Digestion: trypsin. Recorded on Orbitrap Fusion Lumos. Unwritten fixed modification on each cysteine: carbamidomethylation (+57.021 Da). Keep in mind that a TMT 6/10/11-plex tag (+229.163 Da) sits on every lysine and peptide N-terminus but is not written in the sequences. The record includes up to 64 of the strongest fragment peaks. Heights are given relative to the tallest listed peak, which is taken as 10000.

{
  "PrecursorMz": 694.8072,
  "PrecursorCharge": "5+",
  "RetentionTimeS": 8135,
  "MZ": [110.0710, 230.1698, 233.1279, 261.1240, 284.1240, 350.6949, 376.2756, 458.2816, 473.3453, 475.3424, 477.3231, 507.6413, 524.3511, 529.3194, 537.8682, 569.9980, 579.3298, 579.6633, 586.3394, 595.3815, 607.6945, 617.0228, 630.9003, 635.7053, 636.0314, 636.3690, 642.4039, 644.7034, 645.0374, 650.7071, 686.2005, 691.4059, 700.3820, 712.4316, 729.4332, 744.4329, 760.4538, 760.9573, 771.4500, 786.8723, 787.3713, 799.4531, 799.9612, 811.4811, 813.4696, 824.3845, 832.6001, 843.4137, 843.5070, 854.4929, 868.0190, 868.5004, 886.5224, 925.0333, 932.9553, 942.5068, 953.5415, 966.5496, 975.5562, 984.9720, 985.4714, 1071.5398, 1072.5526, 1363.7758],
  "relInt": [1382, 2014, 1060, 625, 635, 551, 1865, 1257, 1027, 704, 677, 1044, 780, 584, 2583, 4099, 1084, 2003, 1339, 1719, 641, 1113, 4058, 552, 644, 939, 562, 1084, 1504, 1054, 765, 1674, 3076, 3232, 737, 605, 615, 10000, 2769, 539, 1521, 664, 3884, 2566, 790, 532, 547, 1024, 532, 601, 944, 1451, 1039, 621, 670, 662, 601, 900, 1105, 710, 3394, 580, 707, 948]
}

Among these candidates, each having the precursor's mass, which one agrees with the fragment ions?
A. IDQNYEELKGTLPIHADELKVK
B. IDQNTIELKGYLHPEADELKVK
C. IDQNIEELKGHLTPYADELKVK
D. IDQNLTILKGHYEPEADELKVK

Best fit: C

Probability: 0.99
Fragment annotation:
| m/z | ion |
|---|---|
| 376.2756 | y1 |
| 475.3424 | y2 |
| 832.6001 | y3 |
| 473.3453 | y4²⁺ |
| 537.8682 | y5²⁺ |
| 595.3815 | y6²⁺ |
| 630.9003 | y7²⁺ |
| 712.4316 | y8²⁺ |
| 760.9573 | y9²⁺ |
| 507.6413 | y9³⁺ |
| 811.4811 | y10²⁺ |
| 868.0190 | y11²⁺ |
| 843.5070 | y16³⁺ |
| 886.5224 | y17³⁺ |
| 458.2816 | b2 |
| 586.3394 | b3 |
| 700.3820 | b4 |
| 813.4696 | b5 |
| 942.5068 | b6 |
| 771.4500 | b9²⁺ |
| 799.9612 | b10²⁺ |
| 579.3298 | b11³⁺ |
| 925.0333 | b12²⁺ |
| 617.0228 | b12³⁺ |
| 975.5562 | b13²⁺ |
| 650.7071 | b13³⁺ |
| 966.5496 | b13-H2O²⁺ |
| 691.4059 | precursor-NH3⁵⁺ |
| 233.1279 | internal PY-CO |
| 261.1240 | internal PY |
| 729.4332 | internal EELK |
| 110.0710 | Imm-H |
| 230.1698 | intact tag |
| 579.6633 | b11³⁺ iso1 |